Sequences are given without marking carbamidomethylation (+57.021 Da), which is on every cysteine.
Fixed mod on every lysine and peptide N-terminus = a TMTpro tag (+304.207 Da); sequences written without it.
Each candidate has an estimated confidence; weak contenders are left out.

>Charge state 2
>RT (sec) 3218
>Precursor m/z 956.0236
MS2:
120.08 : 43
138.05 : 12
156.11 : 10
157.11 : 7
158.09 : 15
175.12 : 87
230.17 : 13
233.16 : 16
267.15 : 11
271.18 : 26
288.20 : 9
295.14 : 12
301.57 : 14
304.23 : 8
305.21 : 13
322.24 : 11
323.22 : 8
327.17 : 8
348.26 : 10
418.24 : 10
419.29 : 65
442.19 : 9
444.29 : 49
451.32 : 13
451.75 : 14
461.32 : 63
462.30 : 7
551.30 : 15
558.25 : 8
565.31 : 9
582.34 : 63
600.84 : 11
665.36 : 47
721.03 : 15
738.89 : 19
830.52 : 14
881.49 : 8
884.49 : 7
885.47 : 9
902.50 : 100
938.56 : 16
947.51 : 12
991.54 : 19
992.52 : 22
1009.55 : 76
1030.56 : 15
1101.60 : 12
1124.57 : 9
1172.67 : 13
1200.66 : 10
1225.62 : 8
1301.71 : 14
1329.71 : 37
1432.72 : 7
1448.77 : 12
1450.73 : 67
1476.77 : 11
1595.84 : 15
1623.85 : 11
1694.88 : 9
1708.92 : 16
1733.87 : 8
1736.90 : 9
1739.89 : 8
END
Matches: {"RPQTDQAVEFFIR": 0.99}
Formula: C80[13C]7H136N22[15N]2O24
Backbone bonds with an ion: 11 of 12
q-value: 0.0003
From protein: Small ArfGAP 1 (Smap1, A0ABK0L9X6)
Protein positions: 210-222
Observed mass: 1910.033 Da
Order not shown by the fragments: P2-Q3
Fragment ions: 120.08 (immonium F), 157.11 (y1-H2O), 158.09 (y1-NH3), 175.12 (y1), 267.15 (int(FF-CO)), 271.18 (y2-NH3), 288.20 (y2), 295.14 (int(FF)), 305.21 (intact tag), 327.17 (int(PQT)), 418.24 (y3-NH3), 442.19 (int(PQTD)), 461.32 (b1), 551.30 (b7 2+), 565.31 (y4-NH3), 582.34 (y4), 600.84 (b8 2+), 665.36 (b9 2+), 738.89 (b10 2+), 881.49 (y7), 884.49 (b5-H2O), 885.47 (b5-NH3), 902.50 (b5), 947.51 (precursor-NH3 2+), 991.54 (y8-H2O), 992.52 (y8-NH3), 1009.55 (y8), 1030.56 (b6), 1101.60 (b7), 1124.57 (y9), 1172.67 (a8), 1200.66 (b8), 1225.62 (y10), 1301.71 (a9), 1329.71 (b9), 1432.72 (y12-H2O), 1448.77 (a10), 1450.73 (y12), 1476.77 (b10), 1595.84 (a11), 1623.85 (b11)

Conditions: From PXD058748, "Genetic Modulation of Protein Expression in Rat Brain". The sample was sourced from Rattus norvegicus. Brain proteomes of two parental rat strains and 29 HXB/BXH recombinant inbred strains were profiled by TMT-based proteomics to map genetic regulation of protein expression. Runs are fractions of pooled TMT-labelled samples, so individual strains are mixed within each run. Sample conditions: material: whole brain. Proteolysis: trypsin. Recorded with HCD fragmentation (instrument: Orbitrap Fusion).